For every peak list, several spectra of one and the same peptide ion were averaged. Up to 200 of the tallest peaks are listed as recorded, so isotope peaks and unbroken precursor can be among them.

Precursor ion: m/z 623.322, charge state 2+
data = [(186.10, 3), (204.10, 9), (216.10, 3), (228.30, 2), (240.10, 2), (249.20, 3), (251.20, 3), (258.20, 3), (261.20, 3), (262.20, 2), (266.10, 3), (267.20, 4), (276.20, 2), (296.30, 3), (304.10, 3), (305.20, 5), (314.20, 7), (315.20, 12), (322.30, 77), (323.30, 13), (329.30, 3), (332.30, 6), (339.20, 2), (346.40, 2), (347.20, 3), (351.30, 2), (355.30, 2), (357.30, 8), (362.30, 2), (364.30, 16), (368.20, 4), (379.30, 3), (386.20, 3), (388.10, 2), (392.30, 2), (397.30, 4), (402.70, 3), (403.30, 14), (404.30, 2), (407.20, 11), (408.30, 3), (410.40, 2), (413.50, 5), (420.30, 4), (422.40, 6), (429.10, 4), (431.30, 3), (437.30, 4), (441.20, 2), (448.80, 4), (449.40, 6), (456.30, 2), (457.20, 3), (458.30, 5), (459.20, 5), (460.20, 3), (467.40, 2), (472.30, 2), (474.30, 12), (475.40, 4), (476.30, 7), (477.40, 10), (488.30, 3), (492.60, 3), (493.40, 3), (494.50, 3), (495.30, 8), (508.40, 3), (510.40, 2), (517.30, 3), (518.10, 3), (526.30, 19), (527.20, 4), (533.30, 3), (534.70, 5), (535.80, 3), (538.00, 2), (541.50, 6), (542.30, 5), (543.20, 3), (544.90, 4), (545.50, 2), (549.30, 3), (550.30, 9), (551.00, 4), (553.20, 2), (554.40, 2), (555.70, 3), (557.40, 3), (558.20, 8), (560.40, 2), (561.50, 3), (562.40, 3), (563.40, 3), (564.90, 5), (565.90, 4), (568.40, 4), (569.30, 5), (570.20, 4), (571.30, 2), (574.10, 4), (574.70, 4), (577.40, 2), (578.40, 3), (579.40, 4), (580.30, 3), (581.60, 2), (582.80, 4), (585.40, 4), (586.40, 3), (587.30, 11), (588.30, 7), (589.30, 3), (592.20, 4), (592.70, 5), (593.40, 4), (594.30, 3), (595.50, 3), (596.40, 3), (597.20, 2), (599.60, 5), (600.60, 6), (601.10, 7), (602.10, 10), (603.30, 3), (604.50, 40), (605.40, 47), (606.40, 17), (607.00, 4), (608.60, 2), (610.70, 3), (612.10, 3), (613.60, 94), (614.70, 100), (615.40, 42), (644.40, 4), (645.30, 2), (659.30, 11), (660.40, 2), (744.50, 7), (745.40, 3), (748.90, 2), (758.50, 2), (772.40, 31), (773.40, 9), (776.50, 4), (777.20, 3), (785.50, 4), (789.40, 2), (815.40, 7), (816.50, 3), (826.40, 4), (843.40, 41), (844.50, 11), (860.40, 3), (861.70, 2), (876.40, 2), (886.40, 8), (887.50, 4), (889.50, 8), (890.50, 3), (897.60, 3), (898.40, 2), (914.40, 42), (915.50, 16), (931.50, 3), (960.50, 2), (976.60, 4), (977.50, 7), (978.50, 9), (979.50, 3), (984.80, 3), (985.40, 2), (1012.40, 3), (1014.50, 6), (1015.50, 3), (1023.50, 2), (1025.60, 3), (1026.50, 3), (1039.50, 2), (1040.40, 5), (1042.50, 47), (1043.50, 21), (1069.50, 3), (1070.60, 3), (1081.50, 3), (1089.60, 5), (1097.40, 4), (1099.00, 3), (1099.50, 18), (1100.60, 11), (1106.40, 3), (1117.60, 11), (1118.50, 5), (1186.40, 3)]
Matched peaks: y_2 = 204.10, y_4 = 403.30, y_5 = 474.30, y_6 = 587.30, y_7 = 644.40, b_4 = 488.30, b_6 = 659.30, b_7 = 772.40, b_8 = 843.40, b_9 = 914.40, b_10 = 1042.50, b_11 = 1099.50, b_11^2 = 550.30, y_3-NH3 = 315.20, b_3-H2O = 339.20, b_8-NH3 = 826.40, b_11-H2O = 1081.50, a_9 = 886.40, precursor-H2O^2 = 614.70, y_4 M+1 = 404.30, y_5 M+1 = 475.40, y_7 M+1 = 645.30, b_6 M+1 = 660.40, b_7 M+1 = 773.40, b_8 M+1 = 844.50, b_9 M+1 = 915.50, b_10 M+1 = 1043.50, b_11 M+1 = 1100.60
Likeliest peptide: RAEMNGLAAQGK
ID confidence: 99%
Other candidates: n/a
PTMs: none | Explained intensity: 33% | Backbone bonds with an ion: 8 of 11 | From protein: Fructose-bisphosphate aldolase C (Aldoc, P09117) | Location: 331-342 | Organism: Rattus norvegicus

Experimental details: Source species: Rattus norvegicus. Fragmentation used: CID. MS2 resolution: low (0.5 m/z tolerance).